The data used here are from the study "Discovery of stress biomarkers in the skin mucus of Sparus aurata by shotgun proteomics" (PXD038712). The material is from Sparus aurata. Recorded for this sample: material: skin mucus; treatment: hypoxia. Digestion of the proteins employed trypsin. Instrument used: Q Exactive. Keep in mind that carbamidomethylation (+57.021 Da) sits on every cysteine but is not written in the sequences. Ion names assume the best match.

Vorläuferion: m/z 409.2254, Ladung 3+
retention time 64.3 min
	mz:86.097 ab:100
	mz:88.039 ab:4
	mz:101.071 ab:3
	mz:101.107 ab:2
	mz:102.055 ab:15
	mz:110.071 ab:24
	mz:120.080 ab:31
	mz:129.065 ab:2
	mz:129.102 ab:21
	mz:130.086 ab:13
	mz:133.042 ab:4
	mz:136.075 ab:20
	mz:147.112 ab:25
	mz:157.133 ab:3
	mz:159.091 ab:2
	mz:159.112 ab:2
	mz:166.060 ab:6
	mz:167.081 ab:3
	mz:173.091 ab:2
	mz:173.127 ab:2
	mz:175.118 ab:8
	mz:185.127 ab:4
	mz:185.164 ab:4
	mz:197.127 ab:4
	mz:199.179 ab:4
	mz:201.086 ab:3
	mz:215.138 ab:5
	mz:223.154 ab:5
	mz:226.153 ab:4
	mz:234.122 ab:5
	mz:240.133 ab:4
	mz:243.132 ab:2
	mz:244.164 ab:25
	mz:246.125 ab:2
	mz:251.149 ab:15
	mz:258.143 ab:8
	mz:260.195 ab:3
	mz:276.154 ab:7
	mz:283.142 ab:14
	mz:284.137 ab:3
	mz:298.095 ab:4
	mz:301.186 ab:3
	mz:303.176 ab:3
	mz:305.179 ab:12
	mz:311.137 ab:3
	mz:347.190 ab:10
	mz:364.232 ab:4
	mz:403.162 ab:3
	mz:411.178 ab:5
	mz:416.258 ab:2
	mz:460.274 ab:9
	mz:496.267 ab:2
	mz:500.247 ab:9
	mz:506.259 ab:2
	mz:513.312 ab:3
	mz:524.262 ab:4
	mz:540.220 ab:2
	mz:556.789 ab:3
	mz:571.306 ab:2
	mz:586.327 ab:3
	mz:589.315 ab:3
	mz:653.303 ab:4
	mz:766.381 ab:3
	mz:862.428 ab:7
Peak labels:
86.097  imm L/I
101.107  imm K
102.055  imm E
110.071  imm H
129.102  y1-H2O
130.086  y1-NH3
133.042  imm C(cam)
147.112  y1
157.133  internal LA-CO
173.091  internal AE-CO
185.127  internal LA
199.179  a2
201.086  internal AE
215.138  internal LE-CO
223.154  internal LH-CO
243.132  internal LE
251.149  internal LH
258.143  y2-H2O
276.154  y2
298.095  internal HC
347.190  y3
364.232  b3
403.162  internal CLE
411.178  internal LHC
460.274  y4
496.267  a4
500.247  y8^2
524.262  b4
540.220  internal HCLE
556.789  y9^2
571.306  y5-H2O
589.315  y5
766.381  b6
862.428  y7
Putative IDs:
* ILHCLELAEK (prob. 99%)
PTMs: only the fixed ones
Molecular formula: C54H92N14O16S
Monoisotopic mass: 1224.6536 Da
Precursor error: +0.6 ppm
Share of listed intensity explained: 64%
Protein: Biliverdin reductase A (blvra, A0A671UCA6)
Position in protein: 273-282
Neutral mass: 1224.654 Da
Residues whose order the peaks leave open: none